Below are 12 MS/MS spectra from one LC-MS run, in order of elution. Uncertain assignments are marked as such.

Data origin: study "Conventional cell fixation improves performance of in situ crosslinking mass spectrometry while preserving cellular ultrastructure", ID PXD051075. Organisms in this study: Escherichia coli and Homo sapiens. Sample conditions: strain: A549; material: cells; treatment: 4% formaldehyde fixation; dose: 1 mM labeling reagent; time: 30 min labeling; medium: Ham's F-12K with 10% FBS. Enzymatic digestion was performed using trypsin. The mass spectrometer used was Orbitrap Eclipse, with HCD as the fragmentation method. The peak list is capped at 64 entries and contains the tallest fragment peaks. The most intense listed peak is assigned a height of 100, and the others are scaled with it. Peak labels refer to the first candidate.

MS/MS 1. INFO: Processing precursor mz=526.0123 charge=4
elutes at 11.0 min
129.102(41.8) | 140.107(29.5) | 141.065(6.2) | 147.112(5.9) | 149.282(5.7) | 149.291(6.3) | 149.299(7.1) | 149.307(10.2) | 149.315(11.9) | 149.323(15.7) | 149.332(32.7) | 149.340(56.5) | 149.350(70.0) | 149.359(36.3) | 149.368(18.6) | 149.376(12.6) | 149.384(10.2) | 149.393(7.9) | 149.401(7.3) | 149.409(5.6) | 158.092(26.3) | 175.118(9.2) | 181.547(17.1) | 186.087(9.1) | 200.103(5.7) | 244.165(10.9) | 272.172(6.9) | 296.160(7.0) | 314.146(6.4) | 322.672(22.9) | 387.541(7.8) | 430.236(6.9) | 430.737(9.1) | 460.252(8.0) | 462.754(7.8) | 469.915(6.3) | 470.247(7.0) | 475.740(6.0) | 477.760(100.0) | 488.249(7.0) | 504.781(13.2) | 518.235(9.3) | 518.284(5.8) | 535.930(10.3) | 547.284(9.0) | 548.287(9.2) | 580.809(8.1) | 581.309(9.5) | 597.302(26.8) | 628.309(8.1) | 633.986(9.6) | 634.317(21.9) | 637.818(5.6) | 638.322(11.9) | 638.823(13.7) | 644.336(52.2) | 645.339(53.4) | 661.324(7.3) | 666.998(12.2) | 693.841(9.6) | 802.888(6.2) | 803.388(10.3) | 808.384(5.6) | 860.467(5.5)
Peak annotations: [(158.092, "a2"), (175.118, "y1"), (186.087, "b2"), (272.172, "y2"), (314.146, "b3"), (322.672, "y6^2"), (430.236, "y8^2"), (460.252, "y4"), (547.284, "y5"), (644.336, "y6")]
Proposed sequence: NAQKSNQN[Deamidated]GK[Propionyl]DSKPSSTPR - 0.35

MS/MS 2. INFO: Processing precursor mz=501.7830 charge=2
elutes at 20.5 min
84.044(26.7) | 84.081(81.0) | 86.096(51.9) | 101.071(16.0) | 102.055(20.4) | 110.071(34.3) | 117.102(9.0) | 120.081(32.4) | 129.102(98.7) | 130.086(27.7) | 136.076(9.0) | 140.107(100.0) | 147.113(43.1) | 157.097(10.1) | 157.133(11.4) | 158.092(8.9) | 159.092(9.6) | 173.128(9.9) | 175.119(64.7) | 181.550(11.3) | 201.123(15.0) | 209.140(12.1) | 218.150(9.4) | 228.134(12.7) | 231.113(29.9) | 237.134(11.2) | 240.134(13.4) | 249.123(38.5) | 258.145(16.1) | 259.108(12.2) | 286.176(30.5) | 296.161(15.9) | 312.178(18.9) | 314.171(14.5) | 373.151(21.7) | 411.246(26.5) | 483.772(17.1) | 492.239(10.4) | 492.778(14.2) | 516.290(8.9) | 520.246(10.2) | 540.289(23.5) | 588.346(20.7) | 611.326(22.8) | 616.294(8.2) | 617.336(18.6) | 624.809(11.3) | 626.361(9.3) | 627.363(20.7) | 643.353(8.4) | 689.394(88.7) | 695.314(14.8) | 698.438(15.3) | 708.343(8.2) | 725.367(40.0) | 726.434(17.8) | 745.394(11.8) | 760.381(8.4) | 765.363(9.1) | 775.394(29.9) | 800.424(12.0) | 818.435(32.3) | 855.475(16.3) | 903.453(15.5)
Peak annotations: [(84.044, "immonium E-H2O"), (102.055, "immonium E"), (157.133, "a1"), (158.092, "y1-NH3"), (175.119, "y1"), (286.176, "a2"), (296.161, "b2-H2O"), (314.171, "b2"), (492.778, "precursor-H2O^2"), (588.346, "y5"), (689.394, "y6"), (800.424, "y7-H2O"), (818.435, "y7")]
Proposed sequence: K[Propionyl]ETGK[Propionyl]TAR - 0.80; alternatively [Propionyl]-KETGK[Propionyl]TAR - 0.10
The peaks do not settle the modification site.

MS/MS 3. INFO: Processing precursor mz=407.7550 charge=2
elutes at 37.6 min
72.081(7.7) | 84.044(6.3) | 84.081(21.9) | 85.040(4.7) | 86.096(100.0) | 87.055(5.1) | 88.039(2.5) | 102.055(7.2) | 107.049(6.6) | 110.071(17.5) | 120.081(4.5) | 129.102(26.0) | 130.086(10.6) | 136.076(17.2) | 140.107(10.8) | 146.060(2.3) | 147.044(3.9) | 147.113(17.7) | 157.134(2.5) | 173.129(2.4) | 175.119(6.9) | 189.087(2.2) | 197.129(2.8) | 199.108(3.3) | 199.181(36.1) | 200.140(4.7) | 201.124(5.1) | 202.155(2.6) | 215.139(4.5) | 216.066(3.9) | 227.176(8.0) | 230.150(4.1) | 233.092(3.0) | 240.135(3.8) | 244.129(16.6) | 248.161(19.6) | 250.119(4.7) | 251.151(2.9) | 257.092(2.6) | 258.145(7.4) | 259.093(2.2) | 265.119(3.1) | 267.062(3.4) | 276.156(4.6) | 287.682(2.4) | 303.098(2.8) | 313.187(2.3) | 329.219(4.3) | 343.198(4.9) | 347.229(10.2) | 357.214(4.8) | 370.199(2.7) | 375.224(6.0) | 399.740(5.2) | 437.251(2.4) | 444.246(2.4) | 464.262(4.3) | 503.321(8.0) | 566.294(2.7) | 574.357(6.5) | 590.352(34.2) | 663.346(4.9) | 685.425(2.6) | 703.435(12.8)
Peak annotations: nothing assigned
Proposed sequence: no confident match

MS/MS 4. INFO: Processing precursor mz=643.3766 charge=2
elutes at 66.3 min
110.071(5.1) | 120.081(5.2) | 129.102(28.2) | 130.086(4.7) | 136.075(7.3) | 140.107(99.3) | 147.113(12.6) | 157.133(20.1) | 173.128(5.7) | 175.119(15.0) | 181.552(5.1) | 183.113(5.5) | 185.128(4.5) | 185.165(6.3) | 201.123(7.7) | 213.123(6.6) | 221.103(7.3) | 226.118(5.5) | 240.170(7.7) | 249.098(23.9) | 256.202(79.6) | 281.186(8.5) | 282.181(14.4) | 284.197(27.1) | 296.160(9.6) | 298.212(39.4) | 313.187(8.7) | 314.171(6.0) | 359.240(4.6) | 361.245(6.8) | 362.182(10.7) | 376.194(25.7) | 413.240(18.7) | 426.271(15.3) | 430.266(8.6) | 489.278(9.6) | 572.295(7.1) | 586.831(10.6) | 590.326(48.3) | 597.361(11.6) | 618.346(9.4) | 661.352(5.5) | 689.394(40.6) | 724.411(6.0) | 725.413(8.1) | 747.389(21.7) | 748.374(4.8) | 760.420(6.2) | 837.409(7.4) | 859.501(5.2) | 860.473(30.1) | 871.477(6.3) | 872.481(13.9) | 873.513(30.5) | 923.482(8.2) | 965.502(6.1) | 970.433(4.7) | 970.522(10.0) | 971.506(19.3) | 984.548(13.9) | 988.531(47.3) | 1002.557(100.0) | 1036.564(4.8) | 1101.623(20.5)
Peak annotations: [(157.133, "a1"), (173.128, "internal VT-CO"), (175.119, "y1"), (183.113, "internal VT-H2O"), (201.123, "internal VT"), (256.202, "a2"), (284.197, "b2"), (296.160, "internal EK[Propionyl]-H2O"), (314.171, "internal EK[Propionyl]"), (376.194, "y3"), (413.240, "b3"), (489.278, "y4"), (590.326, "y5"), (597.361, "b4"), (689.394, "y6"), (873.513, "y7"), (984.548, "y8-H2O"), (1002.557, "y8"), (1101.623, "y9")]
Proposed sequence: K[Propionyl]VEK[Propionyl]VTISNR - 0.90

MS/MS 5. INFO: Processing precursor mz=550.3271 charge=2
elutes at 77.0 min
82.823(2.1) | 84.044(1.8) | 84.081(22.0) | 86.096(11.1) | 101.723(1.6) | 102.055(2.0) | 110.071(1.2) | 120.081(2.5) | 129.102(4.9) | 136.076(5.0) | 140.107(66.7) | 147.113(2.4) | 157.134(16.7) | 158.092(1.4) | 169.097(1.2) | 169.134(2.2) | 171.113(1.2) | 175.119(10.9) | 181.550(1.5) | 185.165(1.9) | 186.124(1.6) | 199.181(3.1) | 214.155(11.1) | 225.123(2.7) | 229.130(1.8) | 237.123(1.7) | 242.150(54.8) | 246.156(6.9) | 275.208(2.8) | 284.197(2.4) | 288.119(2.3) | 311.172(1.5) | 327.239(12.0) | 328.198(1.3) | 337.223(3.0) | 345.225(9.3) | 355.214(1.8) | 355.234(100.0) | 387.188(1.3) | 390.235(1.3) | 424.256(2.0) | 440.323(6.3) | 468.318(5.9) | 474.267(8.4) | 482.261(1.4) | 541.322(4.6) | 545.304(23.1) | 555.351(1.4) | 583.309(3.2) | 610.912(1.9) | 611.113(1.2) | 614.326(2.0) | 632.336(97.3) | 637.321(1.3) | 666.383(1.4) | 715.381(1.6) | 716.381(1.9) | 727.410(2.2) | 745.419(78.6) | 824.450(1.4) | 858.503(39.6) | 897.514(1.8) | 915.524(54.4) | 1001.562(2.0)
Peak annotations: [(84.044, "immonium E-H2O"), (86.096, "immonium L/I"), (102.055, "immonium E"), (157.134, "a1"), (158.092, "y1-NH3"), (171.113, "internal GL"), (175.119, "y1"), (214.155, "a2"), (225.123, "b2-NH3"), (229.130, "y2-NH3"), (242.150, "b2"), (246.156, "y2"), (284.197, "internal GLL"), (288.119, "internal SAE"), (327.239, "a3"), (328.198, "y3-NH3"), (337.223, "b3-H2O"), (345.225, "y3"), (355.234, "b3"), (387.188, "internal SAEV"), (440.323, "a4"), (468.318, "b4"), (474.267, "y4"), (541.322, "precursor-H2O^2"), (545.304, "y5"), (555.351, "b5"), (614.326, "y6-H2O"), (632.336, "y6"), (727.410, "y7-H2O"), (745.419, "y7"), (858.503, "y8"), (897.514, "y9-H2O"), (915.524, "y9")]
Proposed sequence: K[Propionyl]GLLSAEVAR - 0.90

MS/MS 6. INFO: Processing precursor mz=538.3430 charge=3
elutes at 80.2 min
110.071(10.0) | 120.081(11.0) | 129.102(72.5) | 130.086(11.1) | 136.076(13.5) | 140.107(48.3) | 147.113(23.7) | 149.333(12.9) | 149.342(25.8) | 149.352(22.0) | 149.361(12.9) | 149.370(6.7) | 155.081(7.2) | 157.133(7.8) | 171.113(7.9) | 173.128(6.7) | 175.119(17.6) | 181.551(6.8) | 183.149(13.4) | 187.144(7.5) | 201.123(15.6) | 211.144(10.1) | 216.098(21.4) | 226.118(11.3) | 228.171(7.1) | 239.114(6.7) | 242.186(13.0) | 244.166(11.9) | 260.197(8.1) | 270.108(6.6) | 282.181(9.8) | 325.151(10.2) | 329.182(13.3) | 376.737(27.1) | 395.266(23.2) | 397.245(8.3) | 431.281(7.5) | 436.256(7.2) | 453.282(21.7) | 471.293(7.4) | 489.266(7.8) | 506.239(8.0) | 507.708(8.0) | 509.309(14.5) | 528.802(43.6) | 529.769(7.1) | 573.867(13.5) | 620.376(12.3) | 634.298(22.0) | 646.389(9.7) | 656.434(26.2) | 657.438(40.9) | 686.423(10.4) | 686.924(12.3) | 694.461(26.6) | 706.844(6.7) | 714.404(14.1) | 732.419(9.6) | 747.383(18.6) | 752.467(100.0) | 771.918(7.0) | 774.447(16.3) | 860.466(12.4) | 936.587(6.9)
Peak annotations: [(129.102, "y1-H2O"), (130.086, "y1-NH3"), (147.113, "y1"), (226.118, "internal PGA"), (242.186, "b2"), (244.166, "y2"), (282.181, "internal APL"), (376.737, "y6^2"), (395.266, "internal PLK[Propionyl]"), (431.281, "b8^2"), (436.256, "internal PGAPL"), (453.282, "y4-H2O"), (471.293, "y4"), (509.309, "internal PK[Propionyl]LN"), (573.867, "y9^2"), (620.376, "internal PGAPLK[Propionyl]"), (686.423, "y12^2"), (686.924, "y12^2 M+1"), (752.467, "y6"), (936.587, "y7")]
Proposed sequence: LKPGAPLK[Propionyl]PK[Propionyl]LNPK - 0.90

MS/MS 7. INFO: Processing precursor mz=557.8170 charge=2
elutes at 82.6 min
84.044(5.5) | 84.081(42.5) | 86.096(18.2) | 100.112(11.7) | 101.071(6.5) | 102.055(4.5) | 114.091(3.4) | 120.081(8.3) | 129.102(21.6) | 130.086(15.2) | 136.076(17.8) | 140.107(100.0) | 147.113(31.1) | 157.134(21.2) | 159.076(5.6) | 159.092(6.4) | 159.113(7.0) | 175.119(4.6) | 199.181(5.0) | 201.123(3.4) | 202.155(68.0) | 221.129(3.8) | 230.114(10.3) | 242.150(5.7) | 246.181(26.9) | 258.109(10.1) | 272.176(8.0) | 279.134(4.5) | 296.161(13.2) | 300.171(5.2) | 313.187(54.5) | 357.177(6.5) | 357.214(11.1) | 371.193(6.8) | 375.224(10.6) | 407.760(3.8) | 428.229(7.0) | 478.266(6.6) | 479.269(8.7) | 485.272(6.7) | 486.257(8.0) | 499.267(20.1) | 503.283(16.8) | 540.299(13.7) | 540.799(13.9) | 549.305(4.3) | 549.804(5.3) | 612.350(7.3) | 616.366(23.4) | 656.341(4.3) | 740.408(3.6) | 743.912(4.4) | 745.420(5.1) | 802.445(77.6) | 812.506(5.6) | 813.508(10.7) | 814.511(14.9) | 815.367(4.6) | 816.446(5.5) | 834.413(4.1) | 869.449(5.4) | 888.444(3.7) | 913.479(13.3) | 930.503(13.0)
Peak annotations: [(84.044, "immonium E-H2O"), (84.081, "immonium K-NH3"), (86.096, "immonium L/I"), (101.071, "immonium Q"), (102.055, "immonium E"), (129.102, "y1-H2O"), (130.086, "y1-NH3"), (147.113, "y1"), (157.134, "a1"), (159.092, "immonium W"), (230.114, "internal QE-CO"), (242.150, "internal LQ"), (246.181, "y2"), (258.109, "internal QE"), (296.161, "b2-NH3"), (300.171, "y5-NH3^2"), (313.187, "b2"), (357.177, "internal QEV"), (357.214, "y3-H2O"), (371.193, "internal LQE"), (375.224, "y3"), (428.229, "internal QWL"), (485.272, "y4-H2O"), (486.257, "y4-NH3"), (499.267, "b3"), (503.283, "y4"), (549.305, "precursor-NH3^2"), (549.804, "precursor-NH3^2 M+1"), (612.350, "b4"), (616.366, "y5"), (740.408, "b5"), (802.445, "y6"), (869.449, "b6"), (913.479, "y7-NH3"), (930.503, "y7")]
Proposed sequence: K[Propionyl]QWLQEVK - 0.90

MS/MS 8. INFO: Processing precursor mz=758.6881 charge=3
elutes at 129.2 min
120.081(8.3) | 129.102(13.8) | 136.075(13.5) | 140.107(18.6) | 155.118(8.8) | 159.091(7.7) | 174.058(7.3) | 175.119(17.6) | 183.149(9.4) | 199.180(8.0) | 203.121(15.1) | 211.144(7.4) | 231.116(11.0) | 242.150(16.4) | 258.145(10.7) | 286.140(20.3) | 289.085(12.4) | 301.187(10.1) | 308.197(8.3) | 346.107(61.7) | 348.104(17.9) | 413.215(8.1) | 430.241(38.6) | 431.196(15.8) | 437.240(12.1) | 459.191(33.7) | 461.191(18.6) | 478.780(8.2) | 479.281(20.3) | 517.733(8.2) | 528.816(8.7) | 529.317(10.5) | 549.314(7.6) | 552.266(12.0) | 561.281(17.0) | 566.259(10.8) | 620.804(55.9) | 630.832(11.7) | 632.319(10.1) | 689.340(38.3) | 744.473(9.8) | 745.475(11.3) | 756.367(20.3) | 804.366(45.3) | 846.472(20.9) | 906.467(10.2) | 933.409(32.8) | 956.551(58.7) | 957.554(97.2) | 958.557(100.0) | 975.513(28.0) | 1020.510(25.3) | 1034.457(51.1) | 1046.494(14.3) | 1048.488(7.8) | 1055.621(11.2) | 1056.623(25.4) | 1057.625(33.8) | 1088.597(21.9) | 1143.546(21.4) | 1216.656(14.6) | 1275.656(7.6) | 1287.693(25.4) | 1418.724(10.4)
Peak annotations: [(136.075, "immonium Y"), (159.091, "immonium W"), (175.119, "y1"), (308.197, "internal PPL"), (413.215, "y4-NH3"), (430.241, "y4"), (437.240, "internal PPLE"), (517.733, "b8^2"), (552.266, "internal PPLED"), (561.281, "y5"), (566.259, "b9^2"), (620.804, "y12^2"), (632.319, "y6"), (689.340, "y7"), (756.367, "b6"), (804.366, "y8"), (933.409, "y9"), (1034.457, "b8"), (1046.494, "y10"), (1143.546, "y11")]
Proposed sequence: SPWSNK[Propionyl]YDPPLEDGAMPSAR - 0.80

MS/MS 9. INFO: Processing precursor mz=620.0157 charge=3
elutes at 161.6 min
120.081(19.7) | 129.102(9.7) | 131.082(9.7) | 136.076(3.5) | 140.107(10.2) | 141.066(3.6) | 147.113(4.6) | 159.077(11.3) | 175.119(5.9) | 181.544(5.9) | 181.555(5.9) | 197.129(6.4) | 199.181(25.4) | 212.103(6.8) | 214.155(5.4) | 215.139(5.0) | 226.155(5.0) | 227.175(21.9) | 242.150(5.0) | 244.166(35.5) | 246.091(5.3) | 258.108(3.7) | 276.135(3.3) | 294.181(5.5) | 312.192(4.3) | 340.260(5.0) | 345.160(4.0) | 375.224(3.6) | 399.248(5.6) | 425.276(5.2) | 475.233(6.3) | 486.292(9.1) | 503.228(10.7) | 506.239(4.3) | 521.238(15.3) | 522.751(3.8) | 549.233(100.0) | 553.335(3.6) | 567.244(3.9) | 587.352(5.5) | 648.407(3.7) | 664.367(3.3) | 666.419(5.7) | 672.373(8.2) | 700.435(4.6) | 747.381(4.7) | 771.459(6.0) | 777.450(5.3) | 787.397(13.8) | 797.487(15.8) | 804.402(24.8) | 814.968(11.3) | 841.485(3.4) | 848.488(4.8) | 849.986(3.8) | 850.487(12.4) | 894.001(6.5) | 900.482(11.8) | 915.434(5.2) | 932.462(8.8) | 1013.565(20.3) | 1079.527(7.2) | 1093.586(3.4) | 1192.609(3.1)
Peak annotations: [(120.081, "immonium F"), (175.119, "y1"), (214.155, "a2"), (242.150, "b2"), (506.239, "y4"), (553.335, "b5"), (648.407, "b6-H2O"), (666.419, "b6"), (747.381, "y6"), (804.402, "y7"), (915.434, "y8-NH3"), (932.462, "y8"), (1079.527, "y9"), (1192.609, "y10")]
Proposed sequence: QLPTLILFQGGK[Propionyl]EAMR - 0.90

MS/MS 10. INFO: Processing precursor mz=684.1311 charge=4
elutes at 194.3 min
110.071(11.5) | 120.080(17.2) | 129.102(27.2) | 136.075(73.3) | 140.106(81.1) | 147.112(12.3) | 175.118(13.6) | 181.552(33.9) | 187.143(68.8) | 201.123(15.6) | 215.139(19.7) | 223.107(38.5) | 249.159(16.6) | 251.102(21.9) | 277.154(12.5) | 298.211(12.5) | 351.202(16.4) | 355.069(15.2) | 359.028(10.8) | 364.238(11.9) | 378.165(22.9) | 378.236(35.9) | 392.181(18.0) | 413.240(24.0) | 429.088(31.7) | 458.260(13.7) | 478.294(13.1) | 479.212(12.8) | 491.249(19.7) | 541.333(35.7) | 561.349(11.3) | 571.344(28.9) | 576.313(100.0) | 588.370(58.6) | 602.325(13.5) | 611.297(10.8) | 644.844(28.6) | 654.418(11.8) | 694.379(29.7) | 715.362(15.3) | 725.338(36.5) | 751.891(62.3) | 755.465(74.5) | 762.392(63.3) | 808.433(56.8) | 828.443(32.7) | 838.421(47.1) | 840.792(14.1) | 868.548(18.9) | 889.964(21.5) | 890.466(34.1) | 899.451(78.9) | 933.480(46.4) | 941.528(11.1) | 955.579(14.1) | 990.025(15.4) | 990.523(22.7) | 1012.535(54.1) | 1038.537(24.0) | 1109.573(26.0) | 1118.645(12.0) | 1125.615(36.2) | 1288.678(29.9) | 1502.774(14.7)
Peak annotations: [(110.071, "immonium H"), (120.080, "immonium F"), (129.102, "y1-H2O"), (136.075, "immonium Y"), (147.112, "y1"), (187.143, "a2"), (201.123, "internal LS"), (215.139, "b2"), (223.107, "internal SY-CO"), (251.102, "internal SY"), (277.154, "y2-NH3"), (298.211, "internal LK[Propionyl]"), (351.202, "y3"), (378.165, "internal DVY"), (378.236, "b6^2"), (392.181, "internal YLD"), (413.240, "internal DLK[Propionyl]"), (458.260, "b4"), (478.294, "b8^2"), (479.212, "internal SYLD"), (491.249, "internal YLDV"), (541.333, "internal KDLK[Propionyl]"), (571.344, "b5"), (576.313, "y5"), (644.844, "y10^2"), (694.379, "y11^2"), (751.891, "y12^2"), (755.465, "b6"), (762.392, "y6"), (808.433, "y13^2"), (868.548, "b7"), (889.964, "y14^2"), (890.466, "y14^2 M+1"), (899.451, "y7"), (933.480, "y15^2"), (955.579, "b8"), (990.025, "y16^2"), (990.523, "y16^2 M+1"), (1012.535, "y8"), (1118.645, "b9"), (1125.615, "y9"), (1288.678, "y10"), (1502.774, "y12")]
Proposed sequence: TLKDLK[Propionyl]LSYLDVYLIHWPQGFK - 0.90

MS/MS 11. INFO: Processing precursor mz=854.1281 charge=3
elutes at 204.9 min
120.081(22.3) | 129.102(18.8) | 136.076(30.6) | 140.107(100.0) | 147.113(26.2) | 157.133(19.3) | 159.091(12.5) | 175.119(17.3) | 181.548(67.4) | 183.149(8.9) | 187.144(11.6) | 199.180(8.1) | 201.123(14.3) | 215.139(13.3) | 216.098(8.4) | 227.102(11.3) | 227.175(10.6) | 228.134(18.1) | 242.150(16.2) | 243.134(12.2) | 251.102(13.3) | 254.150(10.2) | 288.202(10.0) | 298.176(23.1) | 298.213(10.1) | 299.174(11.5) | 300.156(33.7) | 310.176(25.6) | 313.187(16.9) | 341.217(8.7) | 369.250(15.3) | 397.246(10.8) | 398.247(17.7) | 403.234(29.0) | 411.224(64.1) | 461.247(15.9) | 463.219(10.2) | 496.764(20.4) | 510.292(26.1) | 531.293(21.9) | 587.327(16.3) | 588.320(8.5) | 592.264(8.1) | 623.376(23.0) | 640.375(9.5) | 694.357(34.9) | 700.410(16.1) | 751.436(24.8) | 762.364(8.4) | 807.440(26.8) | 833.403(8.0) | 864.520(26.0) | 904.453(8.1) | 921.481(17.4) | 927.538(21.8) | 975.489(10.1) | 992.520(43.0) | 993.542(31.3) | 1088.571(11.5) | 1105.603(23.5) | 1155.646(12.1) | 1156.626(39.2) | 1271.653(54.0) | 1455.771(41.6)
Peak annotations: [(120.081, "immonium F"), (129.102, "y1-H2O"), (136.076, "immonium Y"), (147.113, "y1"), (201.123, "internal VT"), (215.139, "internal EL-CO"), (228.134, "internal IN"), (242.150, "internal LQ"), (243.134, "internal EL"), (298.213, "internal IK[Propionyl]"), (299.174, "internal INA"), (300.156, "internal K[Propionyl]D"), (310.176, "y2"), (313.187, "internal K[Propionyl]Q"), (341.217, "internal QLV"), (369.250, "internal AIK[Propionyl]"), (403.234, "b3"), (411.224, "y3"), (461.247, "b7^2"), (463.219, "internal K[Propionyl]DY"), (496.764, "b8^2"), (510.292, "y4"), (531.293, "b4"), (592.264, "internal K[Propionyl]DYE"), (623.376, "y5"), (694.357, "b5"), (751.436, "y6"), (807.440, "b6"), (864.520, "y7"), (904.453, "b7-NH3"), (921.481, "b7"), (975.489, "b8-NH3"), (992.520, "b8"), (1088.571, "b9-NH3"), (1105.603, "b9"), (1156.626, "y9"), (1271.653, "y10"), (1455.771, "y11")]
Proposed sequence: FAK[Propionyl]QYINAIK[Propionyl]DYELQLVTYK - 0.75

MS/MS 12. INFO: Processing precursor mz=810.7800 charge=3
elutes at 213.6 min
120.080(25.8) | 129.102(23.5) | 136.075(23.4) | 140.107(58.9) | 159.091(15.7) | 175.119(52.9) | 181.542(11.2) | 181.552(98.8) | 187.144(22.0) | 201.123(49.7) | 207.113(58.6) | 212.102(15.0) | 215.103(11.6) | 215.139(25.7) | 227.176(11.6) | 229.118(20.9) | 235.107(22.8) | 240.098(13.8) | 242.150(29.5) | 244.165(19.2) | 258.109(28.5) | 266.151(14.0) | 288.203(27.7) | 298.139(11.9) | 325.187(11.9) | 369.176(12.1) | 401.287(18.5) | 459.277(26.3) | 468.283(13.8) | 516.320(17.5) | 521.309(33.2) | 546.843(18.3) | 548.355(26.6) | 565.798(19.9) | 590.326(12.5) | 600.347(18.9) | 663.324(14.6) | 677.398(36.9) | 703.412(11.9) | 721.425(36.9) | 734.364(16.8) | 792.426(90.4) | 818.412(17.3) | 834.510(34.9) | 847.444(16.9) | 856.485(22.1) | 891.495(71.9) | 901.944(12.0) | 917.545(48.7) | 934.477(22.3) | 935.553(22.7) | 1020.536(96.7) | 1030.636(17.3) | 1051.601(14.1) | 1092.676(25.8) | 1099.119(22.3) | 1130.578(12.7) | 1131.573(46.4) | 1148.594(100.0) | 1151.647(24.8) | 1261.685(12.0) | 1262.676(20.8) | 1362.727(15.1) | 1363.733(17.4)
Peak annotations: [(120.080, "immonium F"), (175.119, "y1"), (187.144, "internal LT-CO"), (201.123, "internal SL"), (207.113, "a2"), (215.103, "internal VD"), (215.139, "internal LT"), (227.176, "internal LL"), (229.118, "internal EV"), (235.107, "b2"), (240.098, "internal QE-H2O"), (242.150, "internal IQ"), (258.109, "internal QE"), (266.151, "internal PPA"), (288.203, "y2"), (401.287, "y3"), (521.309, "internal PPAAK[Propionyl]"), (548.355, "y4"), (565.798, "y9-H2O^2"), (677.398, "y5"), (792.426, "y6"), (891.495, "y7"), (1020.536, "y8"), (1130.578, "y9-H2O"), (1131.573, "y9-NH3"), (1148.594, "y9"), (1151.647, "b11-H2O"), (1261.685, "y10"), (1362.727, "y11"), (1363.733, "y11 M+1")]
Proposed sequence: SFPPAAK[Propionyl]SLLTIQEVDEFLLR - 0.90